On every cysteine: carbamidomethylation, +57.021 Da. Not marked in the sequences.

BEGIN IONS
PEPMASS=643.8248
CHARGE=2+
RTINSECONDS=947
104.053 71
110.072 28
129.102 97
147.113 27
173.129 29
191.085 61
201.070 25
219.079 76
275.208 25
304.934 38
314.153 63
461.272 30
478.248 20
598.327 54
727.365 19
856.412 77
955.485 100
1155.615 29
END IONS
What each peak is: {"147.11": "y1", "275.21": "y2", "461.27": "y4", "598.33": "y5", "727.37": "y6", "856.41": "y7", "955.49": "y8", "478.25": "y8++", "1155.62": "y10", "219.08": "b2", "129.10": "y1-H2O", "201.07": "b2-H2O", "314.15": "b3-H2O", "191.09": "a2", "104.05": "imm. M", "110.07": "imm. H"}
ID: MSIVEEHGEKK, 99%
Chemical formula: C54H91N15O19S | Precursor mass error: +1.1 ppm | Explained intensity: 92% | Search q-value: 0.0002 | Neutral mass: 1285.635 Da | Residues the ladder does not order: G8-E9

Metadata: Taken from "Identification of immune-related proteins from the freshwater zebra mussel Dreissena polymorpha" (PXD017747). Origin (species): Dreissena polymorpha. Protein digestion was performed with trypsin. For these measurements the instrument was Q Exactive HF.